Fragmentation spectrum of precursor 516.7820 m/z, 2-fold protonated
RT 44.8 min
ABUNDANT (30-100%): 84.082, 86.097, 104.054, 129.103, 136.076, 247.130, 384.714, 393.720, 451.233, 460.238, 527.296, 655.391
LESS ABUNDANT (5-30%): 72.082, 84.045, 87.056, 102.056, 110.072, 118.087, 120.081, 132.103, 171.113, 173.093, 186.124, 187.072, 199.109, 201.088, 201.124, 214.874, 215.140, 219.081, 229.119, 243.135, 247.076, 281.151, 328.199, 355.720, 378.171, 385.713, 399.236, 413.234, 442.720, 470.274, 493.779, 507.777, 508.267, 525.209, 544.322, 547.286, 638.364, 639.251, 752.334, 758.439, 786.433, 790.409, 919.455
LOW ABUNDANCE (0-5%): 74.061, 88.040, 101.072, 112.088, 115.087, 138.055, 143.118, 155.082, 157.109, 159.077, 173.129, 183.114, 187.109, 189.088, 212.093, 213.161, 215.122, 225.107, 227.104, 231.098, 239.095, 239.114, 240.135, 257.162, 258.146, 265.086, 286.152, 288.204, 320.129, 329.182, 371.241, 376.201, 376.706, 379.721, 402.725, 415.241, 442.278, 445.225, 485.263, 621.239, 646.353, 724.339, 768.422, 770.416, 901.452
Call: REIAGKMDL
Certainty: 0.99
PTMs: none
Molecular formula: C43H77N13O14S
Theoretical neutral mass: 1031.5434 Da
Cleavages seen: 7 of 8
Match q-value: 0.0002
Protein's organism: Homo sapiens
Measured neutral mass: 1031.549 Da
Residues the ladder does not order: R1-E2
Assigned peaks: imm(E-H2O) at 84.045, imm(K-NH3) at 84.082, imm(L/I) at 86.097, imm(D) at 88.040, imm(E) at 102.056, imm(M) at 104.054, imm(R-NH3) at 112.088, y1 at 132.103, GK internal at 186.124, EI-CO internal at 215.140, MD-CO internal at 219.081, y2-H2O at 229.119, EI internal at 243.135, MD internal at 247.076, y2 at 247.130, AGK internal at 257.162, b2 at 286.152, b6(2+) at 328.199, a3 at 371.241, y3 at 378.171, b7-H2O(2+) at 384.714, b7(2+) at 393.720, b3 at 399.236, a4 at 442.278, b8-NH3(2+) at 442.720, b8(2+) at 451.233, b4 at 470.274, prec-H2O(2+) at 507.777, prec-NH3(2+) at 508.267, b5 at 527.296, b6-NH3 at 638.364, b6 at 655.391, a7 at 758.439, b7-H2O at 768.422, b7 at 786.433, b8 at 901.452

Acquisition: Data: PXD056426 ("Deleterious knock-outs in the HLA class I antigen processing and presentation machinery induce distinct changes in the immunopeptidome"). Derived from Homo sapiens. Sample conditions: strain: HAP1; material: cultured cells; extract: HLA class I immunopeptides (W6/32 immunoprecipitation). The peptides went into the measurement without being digested by a protease. Note that the data were acquired on Q Exactive HF with HCD fragmentation.